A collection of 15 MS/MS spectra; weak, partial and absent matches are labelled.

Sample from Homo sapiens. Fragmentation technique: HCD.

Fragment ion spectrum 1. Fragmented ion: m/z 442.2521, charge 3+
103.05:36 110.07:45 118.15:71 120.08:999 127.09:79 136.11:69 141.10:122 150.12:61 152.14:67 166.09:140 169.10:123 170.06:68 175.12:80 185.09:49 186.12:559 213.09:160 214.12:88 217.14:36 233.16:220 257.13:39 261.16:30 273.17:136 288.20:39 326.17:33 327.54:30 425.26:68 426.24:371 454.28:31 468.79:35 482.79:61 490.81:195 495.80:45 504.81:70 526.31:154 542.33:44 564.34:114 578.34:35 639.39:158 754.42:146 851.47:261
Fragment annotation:
y1: 175.12
y2: 288.20
y3: 425.26
y4: 526.31
y5: 639.39
y6: 754.42
y7: 851.47
y7 2+: 426.24
b2: 214.12
a2: 186.12
int PD-CO: 185.09
int PD: 213.09
int FL-CO: 233.16
int FL: 261.16
int LPD: 326.17
immonium H: 110.07
immonium F: 120.08
ID: NVFLPDITHLR (confidence 0.99)
Modified residues: none
Bonds covered: 8 of 10
Protein: Krueppel-like factor 5 (KLF5, Q13887)
Protein's organism: Homo sapiens
Observed mass: 1323.734 Da

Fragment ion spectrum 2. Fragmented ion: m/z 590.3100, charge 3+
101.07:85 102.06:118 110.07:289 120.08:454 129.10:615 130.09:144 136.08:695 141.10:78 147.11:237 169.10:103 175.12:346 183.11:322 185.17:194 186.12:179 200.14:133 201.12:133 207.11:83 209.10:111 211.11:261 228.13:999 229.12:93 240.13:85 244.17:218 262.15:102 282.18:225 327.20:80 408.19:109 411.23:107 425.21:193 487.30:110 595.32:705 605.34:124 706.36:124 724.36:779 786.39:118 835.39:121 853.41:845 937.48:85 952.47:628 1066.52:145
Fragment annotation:
y1: 175.12
y2: 262.15
y3: 425.21
y5: 595.32
y6: 724.36
y7: 853.41
y8: 952.47
y9: 1066.52
y3-NH3: 408.19
y6-H2O: 706.36
y7-H2O: 835.39
int LN-CO: 200.14
int LN: 228.13
int LNV: 327.20
immonium E: 102.06
immonium Y: 136.08
ID: KWM[+15.9949]KLNVEEGLYSR (confidence 0.90)
Modified residues: oxidation on M3
Bonds covered: 8 of 13
Protein: Glycosyltransferase 8 domain-containing protein 1 (GLT8D1, Q68CQ7)
Protein's organism: Homo sapiens
Observed mass: 1767.908 Da

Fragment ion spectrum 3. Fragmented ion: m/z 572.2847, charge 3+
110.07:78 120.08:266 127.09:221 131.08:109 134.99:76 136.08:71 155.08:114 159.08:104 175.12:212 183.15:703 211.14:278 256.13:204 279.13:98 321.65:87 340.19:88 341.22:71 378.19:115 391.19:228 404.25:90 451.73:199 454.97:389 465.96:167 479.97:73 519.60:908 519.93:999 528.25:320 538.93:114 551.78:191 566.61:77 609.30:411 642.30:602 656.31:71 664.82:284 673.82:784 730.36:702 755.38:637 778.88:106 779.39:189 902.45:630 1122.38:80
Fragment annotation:
y1: 175.12
y3: 391.19
y4: 528.25
y5: 642.30
y5 2+: 321.65
y6: 755.38
y6 2+: 378.19
y7: 902.45
y7 2+: 451.73
y9 2+: 551.78
y10 2+: 609.30
y11 2+: 673.82
y12 2+: 730.36
y13 2+: 778.88
y13 3+: 519.60
b2: 159.08
b3: 256.13
y11-H2O 2+: 664.82
a2: 131.08
prec-NH3 3+: 566.61
int GP-CO: 127.09
int GP: 155.08
int PL-CO: 183.15
int PL: 211.14
int PLE: 340.19
immonium H: 110.07
immonium F: 120.08
y13 3+ iso1: 519.93
y13 2+ iso1: 779.39
ID: TGPLEDSLFLNHSER (confidence 0.99)
Modified residues: none
Bonds covered: 11 of 14
Protein: Sperm-associated microtubule inner protein 10 (SPMIP10, Q6ZNM6)
Protein's organism: Homo sapiens
Observed mass: 1713.832 Da

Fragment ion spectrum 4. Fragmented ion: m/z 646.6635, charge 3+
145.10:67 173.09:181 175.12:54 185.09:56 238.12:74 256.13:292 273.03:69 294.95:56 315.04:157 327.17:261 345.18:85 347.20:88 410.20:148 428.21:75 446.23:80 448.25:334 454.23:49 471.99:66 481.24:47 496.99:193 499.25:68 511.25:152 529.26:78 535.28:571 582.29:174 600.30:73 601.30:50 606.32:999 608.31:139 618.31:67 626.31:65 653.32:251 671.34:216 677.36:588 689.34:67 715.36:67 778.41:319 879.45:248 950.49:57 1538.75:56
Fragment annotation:
y1: 175.12
y3: 347.20
y4: 448.25
y5: 535.28
y6: 606.32
y7: 677.36
y8: 778.41
y9: 879.45
y10: 950.49
b2: 173.09
b4: 345.18
b5: 446.23
b7: 618.31
b3-H2O: 256.13
b4-H2O: 327.17
b5-H2O: 428.21
b6-H2O: 529.26
b7-H2O: 600.30
b8-H2O: 671.34
a2: 145.10
ID: ATTATTAAPTTATTAASTTAR (confidence 0.99)
Modified residues: none
Bonds covered: 13 of 20
Protein: Mucin-like protein 1 (MUCL1, Q96DR8)
Protein's organism: Homo sapiens
Observed mass: 1936.969 Da

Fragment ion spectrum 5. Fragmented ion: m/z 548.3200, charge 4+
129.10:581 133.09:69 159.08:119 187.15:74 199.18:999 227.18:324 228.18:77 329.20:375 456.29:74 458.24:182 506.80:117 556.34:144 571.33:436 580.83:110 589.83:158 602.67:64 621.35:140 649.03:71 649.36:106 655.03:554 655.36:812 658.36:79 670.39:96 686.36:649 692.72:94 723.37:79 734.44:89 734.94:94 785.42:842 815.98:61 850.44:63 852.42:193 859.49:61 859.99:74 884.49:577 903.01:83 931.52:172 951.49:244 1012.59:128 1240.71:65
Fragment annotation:
y15 2+: 859.99
y16 3+: 602.67
y18 3+: 655.36
b2: 227.18
b9-H2O: 931.52
a2: 199.18
ID: LLTGSSYKVEVKIKPSTLQV (confidence 0.60)
Observed mass: 2189.251 Da

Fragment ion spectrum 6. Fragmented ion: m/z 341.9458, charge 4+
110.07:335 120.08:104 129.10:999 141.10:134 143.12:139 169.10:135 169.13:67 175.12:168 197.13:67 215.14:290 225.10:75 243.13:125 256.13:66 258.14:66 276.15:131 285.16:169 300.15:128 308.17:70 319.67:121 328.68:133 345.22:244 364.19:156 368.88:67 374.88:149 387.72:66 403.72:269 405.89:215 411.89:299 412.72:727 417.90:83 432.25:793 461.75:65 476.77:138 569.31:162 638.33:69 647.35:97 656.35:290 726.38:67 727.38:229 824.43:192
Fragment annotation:
y1: 175.12
y3: 345.22
y4: 432.25
y5: 569.31
y5 2+: 285.16
y6: 656.35
y6 2+: 328.68
y7: 727.38
y7 2+: 364.19
y8: 824.43
y8 2+: 412.72
y9 2+: 476.77
y11 3+: 374.88
y12 3+: 417.90
b2: 243.13
b3: 300.15
y5-H2O 2+: 276.15
y6-H2O: 638.33
y6-H2O 2+: 319.67
y8-H2O 2+: 403.72
a2: 215.14
int PA-CO: 141.10
int PA: 169.10
int SH: 225.10
int PAS: 256.13
int SGI: 258.14
immonium H: 110.07
ID: LEGLKPASHSGIR (confidence 0.99)
Modified residues: none
Bonds covered: 11 of 12
Protein: N-acetyllactosaminide beta-1,3-N-acetylglucosaminyltransferase 3 (B3GNT3, Q9Y2A9)
Protein's organism: Homo sapiens
Observed mass: 1363.754 Da

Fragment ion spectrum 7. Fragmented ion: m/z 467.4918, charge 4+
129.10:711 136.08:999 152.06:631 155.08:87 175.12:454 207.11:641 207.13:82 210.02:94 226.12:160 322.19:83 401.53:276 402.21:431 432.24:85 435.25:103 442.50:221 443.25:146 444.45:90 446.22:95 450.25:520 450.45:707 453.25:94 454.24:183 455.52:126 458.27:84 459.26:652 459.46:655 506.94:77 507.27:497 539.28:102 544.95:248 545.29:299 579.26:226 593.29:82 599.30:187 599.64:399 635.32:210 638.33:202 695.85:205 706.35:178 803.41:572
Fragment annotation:
y1: 175.12
y2: 322.19
y3: 450.25
y4: 507.27
y5: 635.32
y6: 706.35
y7: 803.41
y7 2+: 402.21
y11 2+: 638.33
y12 2+: 695.85
y13 3+: 506.94
y14 3+: 544.95
y15 3+: 599.30
b12 3+: 454.24
a2: 207.11
immonium Y: 136.08
ID: AYNKDKESKPAQGQFR (confidence 0.99)
Modified residues: none
Bonds covered: 12 of 15
Protein: Collagen alpha-1(XIV) chain (COL14A1, Q05707)
Protein's organism: Homo sapiens
Observed mass: 1865.938 Da

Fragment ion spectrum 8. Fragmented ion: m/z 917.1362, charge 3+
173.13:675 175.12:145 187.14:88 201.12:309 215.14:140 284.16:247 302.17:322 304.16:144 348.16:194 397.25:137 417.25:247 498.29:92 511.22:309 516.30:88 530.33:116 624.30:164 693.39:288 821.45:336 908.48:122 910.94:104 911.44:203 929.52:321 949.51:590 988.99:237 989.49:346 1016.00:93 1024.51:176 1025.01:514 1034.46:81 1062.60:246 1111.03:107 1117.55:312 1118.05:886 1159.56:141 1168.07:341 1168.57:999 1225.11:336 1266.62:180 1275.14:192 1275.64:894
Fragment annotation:
y1: 175.12
y2: 304.16
y3: 417.25
y4: 530.33
y5: 693.39
y6: 821.45
y7: 949.51
y8: 1062.60
y16 2+: 910.94
y17 2+: 988.99
y18 2+: 1024.51
y19 2+: 1117.55
y20 2+: 1168.07
y22 2+: 1275.14
b2: 201.12
b3: 302.17
b5: 516.30
b8: 929.52
y18-NH3 2+: 1016.00
y20-NH3 2+: 1159.56
y22-NH3 2+: 1266.62
b3-H2O: 284.16
b4-H2O: 397.25
b5-H2O: 498.29
a2: 173.13
int IT-CO: 187.14
int IT: 215.14
y16 2+ iso1: 911.44
y17 2+ iso1: 989.49
ID: SITLTWARPESDGGSEIQQYILER (confidence 0.99)
Modified residues: none
Bonds covered: 15 of 23
Protein: Titin (TTN, Q8WZ42)
Protein's organism: Homo sapiens
Observed mass: 2748.387 Da

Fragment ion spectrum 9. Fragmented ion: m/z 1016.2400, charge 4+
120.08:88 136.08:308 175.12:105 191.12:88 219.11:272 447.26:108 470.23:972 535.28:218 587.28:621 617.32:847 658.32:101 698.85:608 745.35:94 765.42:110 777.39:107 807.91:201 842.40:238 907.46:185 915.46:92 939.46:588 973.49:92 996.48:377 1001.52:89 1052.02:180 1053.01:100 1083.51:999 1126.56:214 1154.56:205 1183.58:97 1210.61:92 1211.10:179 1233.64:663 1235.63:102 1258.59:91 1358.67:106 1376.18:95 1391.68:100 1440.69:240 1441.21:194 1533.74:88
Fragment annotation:
y1: 175.12
y5: 587.28
y6: 658.32
y7: 745.35
y8: 842.40
y9: 939.46
y9 2+: 470.23
y10: 996.48
y11: 1083.51
b9: 1001.52
b12: 1358.67
b16 2+: 907.46
b19 2+: 1052.02
b22 2+: 1210.61
int AF-CO: 191.12
int AF: 219.11
immonium F: 120.08
ID: SAFDPLKNQDEINKNVMSAFGLTDDQVSGPPSAPAEDR isolated at M+1 (confidence 0.75); or SAFDPLKNQDEINKNVMSAFGLTDDQ[+0.9840]VSGPPSAPAEDR (confidence 0.05)
Deamidation and a 13C precursor both add about 1 Da.
Protein: Protein TFG (TFG, Q92734)
Protein's organism: Homo sapiens
Observed mass: 4060.931 Da (M+1 peak)

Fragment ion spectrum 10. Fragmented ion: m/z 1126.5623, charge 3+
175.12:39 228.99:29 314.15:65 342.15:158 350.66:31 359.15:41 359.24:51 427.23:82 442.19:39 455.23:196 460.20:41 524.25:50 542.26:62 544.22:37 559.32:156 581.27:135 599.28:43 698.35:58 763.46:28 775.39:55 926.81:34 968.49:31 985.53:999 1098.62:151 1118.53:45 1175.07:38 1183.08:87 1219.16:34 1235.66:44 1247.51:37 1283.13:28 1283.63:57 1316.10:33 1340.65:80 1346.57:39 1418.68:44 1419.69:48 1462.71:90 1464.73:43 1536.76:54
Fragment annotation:
y1: 175.12
y3: 359.24
y5: 559.32
y7: 775.39
y9: 985.53
y10: 1098.62
y11: 1235.66
y13: 1464.73
y21 2+: 1183.08
y23 2+: 1283.13
y24 2+: 1340.65
y26 2+: 1418.68
b3: 342.15
b4: 455.23
b5: 542.26
b6: 599.28
b7: 698.35
y9-NH3: 968.49
b5-H2O: 524.25
b6-H2O: 581.27
a3: 314.15
a4: 427.23
int SGVD: 359.15
y23 2+ iso1: 1283.63
ID: [-17.0265]-QMVLSGVDTVLGKSEEWADNHLPLTDAELAR (confidence 0.99)
Modified residues: cyclisation to pyroglutamate on the N-terminus
Bonds covered: 15 of 30
Protein: Perilipin-3 (PLIN3, O60664)
Protein's organism: Homo sapiens
Observed mass: 3376.665 Da

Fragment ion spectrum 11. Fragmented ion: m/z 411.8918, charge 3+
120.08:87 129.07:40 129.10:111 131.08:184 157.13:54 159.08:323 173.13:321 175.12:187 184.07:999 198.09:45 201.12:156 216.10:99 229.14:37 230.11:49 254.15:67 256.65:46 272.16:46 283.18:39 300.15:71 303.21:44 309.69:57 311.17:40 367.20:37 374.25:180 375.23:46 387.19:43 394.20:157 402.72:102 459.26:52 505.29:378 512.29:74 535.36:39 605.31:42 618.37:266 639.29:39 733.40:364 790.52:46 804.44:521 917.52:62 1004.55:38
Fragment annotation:
y1: 175.12
y2: 303.21
y3: 374.25
y4: 505.29
y5: 618.37
y5 2+: 309.69
y6: 733.40
y6 2+: 367.20
y7: 804.44
y7 2+: 402.72
y8: 917.52
y8 2+: 459.26
y9: 1004.55
b2: 159.08
b3: 230.11
a2: 131.08
int GA: 129.07
int SL-CO: 173.13
int GAS-H2O: 198.09
int SL: 201.12
int GAS: 216.10
int ASL-H2O: 254.15
int ASL: 272.16
int LAD: 300.15
int SLAD: 387.19
ID: TGASLADIMAKR (confidence 0.99)
Modified residues: none
Bonds covered: 10 of 11
Protein: Large ribosomal subunit protein eL24 (RPL24, P83731)
Protein's organism: Homo sapiens
Observed mass: 1232.654 Da

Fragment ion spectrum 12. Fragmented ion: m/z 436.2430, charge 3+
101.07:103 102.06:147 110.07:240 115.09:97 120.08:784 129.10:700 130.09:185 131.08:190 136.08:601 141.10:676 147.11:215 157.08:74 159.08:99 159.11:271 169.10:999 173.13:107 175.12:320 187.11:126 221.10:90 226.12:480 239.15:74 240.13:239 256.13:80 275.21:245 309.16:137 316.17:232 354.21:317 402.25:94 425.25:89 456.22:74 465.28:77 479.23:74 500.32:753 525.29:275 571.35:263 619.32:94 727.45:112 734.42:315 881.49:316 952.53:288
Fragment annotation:
y1: 147.11
y2: 275.21
y4: 500.32
y5: 571.35
y6: 734.42
y7: 881.49
y8: 952.53
y9 2+: 525.29
b2: 187.11
y1-H2O: 129.10
y1-NH3: 130.09
b2-H2O: 169.10
b3-H2O: 240.13
a2: 159.11
int SA-CO: 131.08
int SA: 159.08
int PQ: 226.12
int SAP: 256.13
int PAF: 316.17
int PQK: 354.21
int APQK: 425.25
int PAFY: 479.23
immonium Q: 101.07
immonium F: 120.08
immonium Y: 136.08
ID: VSAPAFYAPQKK (confidence 0.99)
Modified residues: none
Bonds covered: 9 of 11
Protein: Zyxin (ZYX, Q15942)
Protein's organism: Homo sapiens
Observed mass: 1305.707 Da

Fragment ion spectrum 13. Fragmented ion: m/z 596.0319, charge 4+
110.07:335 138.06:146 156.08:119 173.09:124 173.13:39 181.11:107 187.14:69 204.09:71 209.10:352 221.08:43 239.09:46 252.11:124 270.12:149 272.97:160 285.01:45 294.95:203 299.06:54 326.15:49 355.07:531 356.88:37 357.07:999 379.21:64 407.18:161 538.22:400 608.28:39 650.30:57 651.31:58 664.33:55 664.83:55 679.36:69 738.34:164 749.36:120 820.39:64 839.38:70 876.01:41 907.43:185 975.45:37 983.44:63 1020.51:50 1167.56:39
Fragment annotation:
y1: 156.08
y2: 270.12
y3: 407.18
y4: 538.22
y5: 651.31
y5 2+: 326.15
y6: 738.34
y7: 839.38
y9: 983.44
y11: 1167.56
b2: 209.10
b4: 379.21
b8: 679.36
b14 2+: 664.33
y2-H2O: 252.11
a2: 181.11
immonium H: 110.07
b14 2+ iso1: 664.83
ID: HAGLVGGSHPEDGLAGSTSLMHNH (confidence 0.99)
Modified residues: none
Bonds covered: 13 of 23
Protein: Transcription factor E2-alpha (TCF3, P15923)
Protein's organism: Homo sapiens
Observed mass: 2380.098 Da

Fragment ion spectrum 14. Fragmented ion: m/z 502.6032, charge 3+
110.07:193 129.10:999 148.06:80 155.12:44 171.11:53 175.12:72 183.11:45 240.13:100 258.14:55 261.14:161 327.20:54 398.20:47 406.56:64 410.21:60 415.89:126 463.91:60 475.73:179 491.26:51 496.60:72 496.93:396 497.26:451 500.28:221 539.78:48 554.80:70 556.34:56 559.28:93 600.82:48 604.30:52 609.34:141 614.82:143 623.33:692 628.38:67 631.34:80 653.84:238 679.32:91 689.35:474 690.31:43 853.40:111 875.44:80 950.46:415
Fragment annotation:
y1: 148.06
y2: 261.14
y3: 398.20
y7: 853.40
y8: 950.46
y8 2+: 475.73
y9 2+: 539.78
y10 2+: 604.30
y11 2+: 653.84
y12 2+: 689.35
b5: 556.34
b6 2+: 327.20
b10 2+: 554.80
b11 2+: 623.33
b2-NH3: 183.11
b11-NH3 2+: 614.82
prec-H2O 3+: 496.60
prec-NH3 3+: 496.93
int AV: 171.11
int EK-H2O: 240.13
int EK: 258.14
immonium H: 110.07
prec-NH3 3+ iso1: 497.26
ID: KAVEKPPQTEHIE (confidence 0.99)
Modified residues: none
Bonds covered: 9 of 12
Protein: Liver carboxylesterase 1 (CES1, P23141)
Protein's organism: Homo sapiens
Observed mass: 1504.788 Da

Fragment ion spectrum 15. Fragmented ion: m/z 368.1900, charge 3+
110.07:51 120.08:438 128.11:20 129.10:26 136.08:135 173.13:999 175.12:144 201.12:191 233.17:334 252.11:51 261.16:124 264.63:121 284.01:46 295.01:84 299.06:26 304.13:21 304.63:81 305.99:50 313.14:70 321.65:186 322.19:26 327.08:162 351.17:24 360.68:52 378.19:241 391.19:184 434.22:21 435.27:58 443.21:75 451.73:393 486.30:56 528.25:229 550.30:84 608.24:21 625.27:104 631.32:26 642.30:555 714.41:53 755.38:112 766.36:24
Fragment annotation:
y1: 175.12
y3: 391.19
y4: 528.25
y4 2+: 264.63
y5: 642.30
y5 2+: 321.65
y6: 755.38
y6 2+: 378.19
y7 2+: 451.73
b2: 201.12
y5-NH3: 625.27
y5-NH3 2+: 313.14
y7-NH3 2+: 443.21
a2: 173.13
int LF-CO: 233.17
int NH: 252.11
int LF: 261.16
immonium H: 110.07
immonium F: 120.08
ID: SLFLNHSER (confidence 0.90)
Modified residues: none
Bonds covered: 6 of 8
Protein: Sperm-associated microtubule inner protein 10 (SPMIP10, Q6ZNM6)
Protein's organism: Homo sapiens
Observed mass: 1101.548 Da